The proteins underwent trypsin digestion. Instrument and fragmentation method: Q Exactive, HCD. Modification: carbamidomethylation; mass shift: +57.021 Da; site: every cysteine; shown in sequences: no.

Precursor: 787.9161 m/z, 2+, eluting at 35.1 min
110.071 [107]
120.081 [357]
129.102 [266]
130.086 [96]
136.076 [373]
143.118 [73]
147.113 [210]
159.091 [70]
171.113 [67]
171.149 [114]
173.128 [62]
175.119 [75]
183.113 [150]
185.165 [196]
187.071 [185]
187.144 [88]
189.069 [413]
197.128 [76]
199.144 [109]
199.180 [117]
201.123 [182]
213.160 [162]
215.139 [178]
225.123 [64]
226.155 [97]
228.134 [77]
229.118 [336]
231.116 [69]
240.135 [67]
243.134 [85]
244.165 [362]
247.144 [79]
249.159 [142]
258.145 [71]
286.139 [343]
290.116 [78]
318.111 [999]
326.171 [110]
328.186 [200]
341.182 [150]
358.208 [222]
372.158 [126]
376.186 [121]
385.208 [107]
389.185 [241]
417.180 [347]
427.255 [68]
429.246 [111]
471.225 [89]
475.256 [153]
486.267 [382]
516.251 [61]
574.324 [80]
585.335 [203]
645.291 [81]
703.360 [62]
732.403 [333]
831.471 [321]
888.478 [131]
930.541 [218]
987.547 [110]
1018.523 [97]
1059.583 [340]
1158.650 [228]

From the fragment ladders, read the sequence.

A neutral mass of 1573.818 Da follows from the precursor at m/z 787.9161 with charge 2+.

y series from the C-terminal end, starting value H2O + H+ (19.018):
y1 147.113: +128.095 = K
y2 244.165: +97.052 = P
y3 358.208: +114.043 = N
y4 429.246: +71.038 = A
y5 486.267: +57.021 = G
y6 585.335: +99.068 = V
y7 732.403: +147.068 = F
y8 831.471: +99.068 = V
y9 930.541: +99.070 = V
y10 1059.583: +129.042 = E
y11 1158.650: +99.067 = V
Beyond the last y ion, up to the whole peptide (MH+): 416.17 = an unresolved gap

From the N-terminus, the b series, with one proton (1.007) as its origin:
b2 189.069: +188.062 = possibly G + M, or S + T
b3 318.111: +129.042 = E
b4 417.180: +99.069 = V
b5 516.251: +99.071 = V
b6 645.291: +129.040 = E

From these steps alone: [188.062]EVVEVVFVGANPK.

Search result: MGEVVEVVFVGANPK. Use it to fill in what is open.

Gap 188.062 -> MG (188.062)
The whole peptide comes to 1573.817 Da, against 1573.818 measured.

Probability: 99%
Peak annotations: Imm-F 120.08; y1-H2O 129.10; y1-NH3 130.09; y1 147.11; internal VV-CO 171.15; internal GE 187.07; b2 189.07; internal VV 199.14; internal EV-CO 201.12; y2-H2O 226.16; internal VGA 228.13; internal EV 229.12; y2 244.17; internal VF 247.14; internal GEV 286.14; a3 290.12; b3 318.11; internal EVV 328.19; y3-NH3 341.18; y3 358.21; internal GEVV 385.21; a4 389.19; b4 417.18; internal VVEV 427.26; y4 429.25; internal EVVF 475.26; y5 486.27; b5 516.25; y6 585.34; b6 645.29; y7 732.40; y8 831.47; y9 930.54; y10 1059.58; y11 1158.65